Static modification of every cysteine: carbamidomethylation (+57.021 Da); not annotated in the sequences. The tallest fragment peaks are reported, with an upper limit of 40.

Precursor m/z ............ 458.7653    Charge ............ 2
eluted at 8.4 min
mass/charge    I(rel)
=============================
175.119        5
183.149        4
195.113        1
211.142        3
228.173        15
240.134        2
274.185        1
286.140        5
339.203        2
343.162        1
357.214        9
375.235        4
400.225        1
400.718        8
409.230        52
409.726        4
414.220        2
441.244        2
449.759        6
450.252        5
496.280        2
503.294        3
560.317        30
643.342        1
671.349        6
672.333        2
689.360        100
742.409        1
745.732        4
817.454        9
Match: VKEGQTVR
Posterior probability: 0.99
Competing matches: none
Molecular formula: C38H69N13O13; Monoisotopic mass: 915.5138 Da; Share of listed intensity explained: 91%; Cleavages seen: 7 of 7; Protein match: pyruvate carboxylase (TGME49_284190, S8F846); Organism: Toxoplasma gondii; Neutral mass: 915.516 Da
Peak annotations:
- y1+, 175.12
- b2-NH3+, 211.14
- b2+, 228.17
- y2+, 274.19
- b3-H2O+, 339.20
- b3+, 357.21
- y3+, 375.24
- y7-H2O++, 400.23
- y7-NH3++, 400.72
- y7++, 409.23
- precursor-H2O++, 449.76
- precursor-NH3++, 450.25
- y4+, 503.29
- y5+, 560.32
- b6+, 643.34
- y6-H2O+, 671.35
- y6-NH3+, 672.33
- y6+, 689.36
- b7+, 742.41
- y7+, 817.45

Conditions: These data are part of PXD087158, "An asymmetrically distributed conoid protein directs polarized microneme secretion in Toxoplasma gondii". Biological source: Toxoplasma gondii ME49. Recorded for this sample: extract: streptavidin enrichment of biotinylated proteins, in-gel tryptic digest. The enzyme used for digestion was trypsin.